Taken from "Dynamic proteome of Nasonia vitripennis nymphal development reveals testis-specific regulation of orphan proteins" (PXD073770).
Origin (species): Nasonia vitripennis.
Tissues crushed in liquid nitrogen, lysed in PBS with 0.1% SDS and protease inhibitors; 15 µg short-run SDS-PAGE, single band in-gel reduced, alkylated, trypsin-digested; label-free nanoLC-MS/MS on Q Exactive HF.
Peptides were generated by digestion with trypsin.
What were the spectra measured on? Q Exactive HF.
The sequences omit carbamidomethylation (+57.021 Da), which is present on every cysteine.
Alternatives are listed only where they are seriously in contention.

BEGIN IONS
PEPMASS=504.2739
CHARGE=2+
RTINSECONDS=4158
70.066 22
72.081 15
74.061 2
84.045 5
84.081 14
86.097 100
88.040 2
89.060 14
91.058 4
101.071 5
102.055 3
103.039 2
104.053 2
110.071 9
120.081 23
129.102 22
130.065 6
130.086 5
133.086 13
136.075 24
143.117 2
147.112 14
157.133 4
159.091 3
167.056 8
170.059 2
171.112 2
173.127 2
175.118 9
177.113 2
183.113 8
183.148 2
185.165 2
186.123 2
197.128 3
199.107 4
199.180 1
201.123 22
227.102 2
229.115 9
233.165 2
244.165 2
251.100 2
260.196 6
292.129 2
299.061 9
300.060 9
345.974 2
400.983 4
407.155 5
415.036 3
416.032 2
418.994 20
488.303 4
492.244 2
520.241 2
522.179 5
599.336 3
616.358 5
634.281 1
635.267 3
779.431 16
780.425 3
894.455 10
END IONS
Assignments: 147.112 (y1+) | 260.196 (y2+) | 488.303 (y4+) | 616.358 (y5+) | 779.431 (y6+) | 894.455 (y7+) | 229.115 (b2+) | 520.241 (b4+) | 635.267 (b5+) | 129.102 (y1-H2O+) | 130.086 (y1-NH3+) | 599.336 (y5-NH3+) | 201.123 (a2+) | 492.244 (a4+) | 292.129 (int YQ) | 407.155 (int DYQ) | 522.179 (int DYQD) | 84.045 (Imm-Q-NH3) | 84.081 (Imm-K-NH3) | 86.097 (Imm-L/I) | 88.040 (Imm-D) | 101.071 (Imm-Q) | 136.075 (Imm-Y)
Peptide call: LDYQDLLK (confidence 0.99)
Mods: none | Molecular formula: C46H74N10O15 | Calculated mass: 1006.5335 Da | Precursor mass error: -0.3 ppm | Matched intensity: 55% | Bonds covered: 7 of 7 | Source protein: EF-hand domain-containing family member C2 (A0A7M7G5C4) | Species: Nasonia vitripennis